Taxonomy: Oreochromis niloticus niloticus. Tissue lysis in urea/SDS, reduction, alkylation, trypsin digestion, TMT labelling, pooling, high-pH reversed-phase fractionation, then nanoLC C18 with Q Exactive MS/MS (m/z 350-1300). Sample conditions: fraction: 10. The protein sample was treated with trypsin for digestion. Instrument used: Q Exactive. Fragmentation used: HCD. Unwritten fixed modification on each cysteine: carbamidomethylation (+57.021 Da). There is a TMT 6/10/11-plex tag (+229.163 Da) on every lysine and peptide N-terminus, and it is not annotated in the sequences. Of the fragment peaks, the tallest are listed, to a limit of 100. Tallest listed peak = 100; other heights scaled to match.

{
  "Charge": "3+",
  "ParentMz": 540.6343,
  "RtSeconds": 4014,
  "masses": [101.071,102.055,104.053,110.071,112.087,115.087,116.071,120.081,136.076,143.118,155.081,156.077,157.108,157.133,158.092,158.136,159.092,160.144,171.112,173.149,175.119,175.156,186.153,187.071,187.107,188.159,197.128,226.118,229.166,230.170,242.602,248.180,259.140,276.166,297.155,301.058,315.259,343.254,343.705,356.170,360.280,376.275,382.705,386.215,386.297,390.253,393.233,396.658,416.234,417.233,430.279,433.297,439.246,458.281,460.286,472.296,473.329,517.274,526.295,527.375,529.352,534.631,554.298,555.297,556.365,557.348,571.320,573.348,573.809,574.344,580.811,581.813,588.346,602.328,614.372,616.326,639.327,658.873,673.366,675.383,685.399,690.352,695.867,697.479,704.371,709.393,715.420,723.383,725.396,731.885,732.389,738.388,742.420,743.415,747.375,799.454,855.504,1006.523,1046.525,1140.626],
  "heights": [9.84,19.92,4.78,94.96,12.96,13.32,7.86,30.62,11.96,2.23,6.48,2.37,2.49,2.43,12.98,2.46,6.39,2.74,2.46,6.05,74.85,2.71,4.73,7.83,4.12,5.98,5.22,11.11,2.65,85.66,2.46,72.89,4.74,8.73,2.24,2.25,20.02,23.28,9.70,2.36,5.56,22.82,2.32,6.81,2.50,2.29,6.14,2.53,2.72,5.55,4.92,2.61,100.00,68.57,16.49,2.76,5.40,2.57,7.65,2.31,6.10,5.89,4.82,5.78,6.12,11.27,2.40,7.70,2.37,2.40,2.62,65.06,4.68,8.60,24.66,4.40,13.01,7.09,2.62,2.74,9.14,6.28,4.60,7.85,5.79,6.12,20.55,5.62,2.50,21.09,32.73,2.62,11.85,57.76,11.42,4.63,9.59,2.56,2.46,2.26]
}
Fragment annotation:
175.119 y1 +R
276.166 y2 +T
460.286 y4 +AL
588.346 y5 +Q
685.399 y6 +P
742.420 y7 +G
855.504 y8 +I
1006.523 y9 +E[+21.9819]
581.813 y11 2+ +VG
639.327 y12 2+ +D
343.254 b1 +I
458.281 b2 +D
557.348 b3 +V
614.372 b4 +G
157.108 y1-H2O
158.092 y1-NH3
259.140 y2-NH3
571.320 y5-NH3
725.396 y7-NH3
1046.525 y10-NH3
315.259 a1
529.352 a3
534.631 p-H2O 3+
297.155 internal-PQA
101.071 imm. Q
112.087 imm. R-NH3
230.170 cleaved tag
Likeliest peptide: IDVGEIGPQALTR plus a sodium ion in place of a proton (+21.982 Da), site not determined (90%)
Protein: Hemoglobin subunit epsilon 1 (HBE1, A0A669DNM1)
Residues: 19-31
Taxon: Oreochromis niloticus
Precursor neutral mass: 1618.881 Da